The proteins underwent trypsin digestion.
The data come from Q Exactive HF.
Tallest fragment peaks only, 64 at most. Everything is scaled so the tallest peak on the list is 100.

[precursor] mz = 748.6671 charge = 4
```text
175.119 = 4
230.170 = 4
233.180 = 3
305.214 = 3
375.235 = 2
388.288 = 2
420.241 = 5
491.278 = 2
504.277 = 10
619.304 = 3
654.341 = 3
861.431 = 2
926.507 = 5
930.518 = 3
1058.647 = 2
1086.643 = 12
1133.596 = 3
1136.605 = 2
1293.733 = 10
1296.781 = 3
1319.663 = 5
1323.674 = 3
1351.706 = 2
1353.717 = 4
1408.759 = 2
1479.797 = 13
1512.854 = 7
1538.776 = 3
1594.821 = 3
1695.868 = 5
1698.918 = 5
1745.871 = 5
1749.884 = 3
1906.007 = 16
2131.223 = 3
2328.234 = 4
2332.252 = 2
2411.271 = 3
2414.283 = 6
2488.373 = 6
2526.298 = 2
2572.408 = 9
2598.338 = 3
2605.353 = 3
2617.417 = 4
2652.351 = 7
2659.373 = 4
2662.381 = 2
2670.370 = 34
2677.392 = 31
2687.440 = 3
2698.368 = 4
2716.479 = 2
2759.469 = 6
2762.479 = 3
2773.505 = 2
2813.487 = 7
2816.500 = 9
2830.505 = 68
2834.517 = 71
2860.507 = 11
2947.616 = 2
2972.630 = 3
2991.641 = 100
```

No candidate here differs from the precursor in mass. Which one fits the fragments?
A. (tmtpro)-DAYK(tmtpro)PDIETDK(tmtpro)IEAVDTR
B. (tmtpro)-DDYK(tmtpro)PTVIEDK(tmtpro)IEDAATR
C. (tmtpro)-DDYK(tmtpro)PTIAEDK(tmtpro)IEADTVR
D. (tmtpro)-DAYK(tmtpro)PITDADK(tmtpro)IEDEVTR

Answer: D
The matched b and y ions number 8 for A, 4 for B, 7 for C and 23 for D.

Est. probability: 99%
Marked peaks: y1 = 175.119 | intact tag = 305.214 | y3 = 375.235 | b1 = 420.241 | b2 = 491.278 | y4 = 504.277 | y5 = 619.304 | b3 = 654.341 | y7 = 861.431 | a4 = 1058.647 | b4 = 1086.643 | y8 = 1293.733 | b6 = 1296.781 | y9 = 1408.759 | y10 = 1479.797 | b8 = 1512.854 | y11 = 1594.821 | y12 = 1695.868 | b10 = 1698.918 | y14 = 1906.007 | b11 = 2131.223 | b14 = 2488.373 | y17 = 2572.408 | b15 = 2617.417 | b16 = 2716.479 | p = 2991.641